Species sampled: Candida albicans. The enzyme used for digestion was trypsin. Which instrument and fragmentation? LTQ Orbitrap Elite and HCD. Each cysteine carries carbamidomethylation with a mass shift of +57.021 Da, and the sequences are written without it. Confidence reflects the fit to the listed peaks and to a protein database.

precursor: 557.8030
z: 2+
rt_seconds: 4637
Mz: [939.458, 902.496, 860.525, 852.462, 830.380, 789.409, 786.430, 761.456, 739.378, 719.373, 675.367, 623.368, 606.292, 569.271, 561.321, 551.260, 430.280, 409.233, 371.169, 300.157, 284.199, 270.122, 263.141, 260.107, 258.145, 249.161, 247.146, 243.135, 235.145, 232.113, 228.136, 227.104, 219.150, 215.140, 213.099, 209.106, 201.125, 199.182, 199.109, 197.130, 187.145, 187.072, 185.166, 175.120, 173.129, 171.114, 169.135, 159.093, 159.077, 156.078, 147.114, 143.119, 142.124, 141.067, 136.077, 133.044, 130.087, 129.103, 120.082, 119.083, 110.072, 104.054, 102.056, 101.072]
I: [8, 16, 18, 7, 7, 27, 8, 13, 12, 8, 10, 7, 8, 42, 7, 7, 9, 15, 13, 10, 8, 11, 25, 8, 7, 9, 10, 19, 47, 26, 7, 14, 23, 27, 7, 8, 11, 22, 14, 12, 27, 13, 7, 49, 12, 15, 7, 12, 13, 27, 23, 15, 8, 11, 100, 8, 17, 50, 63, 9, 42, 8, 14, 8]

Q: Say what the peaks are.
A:
m/z 110.072: imm H
m/z 136.077: imm Y
m/z 156.078: y1+
m/z 213.099: y2+
m/z 235.145: a2+
m/z 263.141: b2+
m/z 270.122: y3+
m/z 300.157: internal PTT
m/z 371.169: y4+
m/z 551.260: y6-H2O+
m/z 569.271: y6+
m/z 739.378: y8+
m/z 852.462: y9+
m/z 902.496: b9+

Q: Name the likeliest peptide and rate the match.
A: {"VYIGLPTTGGH": "99%"}
Probable co-eluting peptide: IGLSFSGGGYR (2+, m/z 557.29): b2+ 171.114, y1+ 175.120, b3+ 284.199, b8+ 719.373, y8+ 830.380, b10+ 939.458